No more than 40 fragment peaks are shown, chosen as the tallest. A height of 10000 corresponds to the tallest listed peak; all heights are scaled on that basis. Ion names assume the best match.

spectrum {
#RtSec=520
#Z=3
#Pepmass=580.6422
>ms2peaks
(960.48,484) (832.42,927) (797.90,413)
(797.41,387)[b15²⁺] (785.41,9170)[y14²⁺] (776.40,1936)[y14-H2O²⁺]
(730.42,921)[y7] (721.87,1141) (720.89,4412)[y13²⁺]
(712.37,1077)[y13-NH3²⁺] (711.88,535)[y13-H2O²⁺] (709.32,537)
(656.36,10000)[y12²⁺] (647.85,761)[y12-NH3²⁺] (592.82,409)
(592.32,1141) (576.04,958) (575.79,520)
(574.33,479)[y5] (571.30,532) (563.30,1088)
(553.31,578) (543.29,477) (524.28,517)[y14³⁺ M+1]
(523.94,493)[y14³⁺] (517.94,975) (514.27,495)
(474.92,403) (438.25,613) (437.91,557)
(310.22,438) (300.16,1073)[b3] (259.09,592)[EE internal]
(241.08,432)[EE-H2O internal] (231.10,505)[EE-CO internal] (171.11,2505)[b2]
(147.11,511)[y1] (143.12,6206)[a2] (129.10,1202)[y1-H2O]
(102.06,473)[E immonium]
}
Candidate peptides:
- GLEEPQREAGVARAEK (confidence 90%)
Mods: none
Formula: C72H122N24O26
Share of listed intensity explained: 78%
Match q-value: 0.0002
Source protein: tetrahydrofolate synthase (DEACI_0067, A0A8S0Y1E5)
Neutral mass: 1738.905 Da
Residues the ladder does not order: G1-L2, P5-A9, G10-V11, A12-E15

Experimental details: The specimen is from Acididesulfobacillus acetoxydans. Sample details: strain: DSM 29876; material: cells; medium: anoxic basal medium with glycerol and yeast extract; time: mid-exponential phase; treatment: sulfate as electron acceptor (20 mM sulfate). Digested with trypsin. The measurements used Orbitrap Exploris 480 as the mass spectrometer and HCD for fragmentation.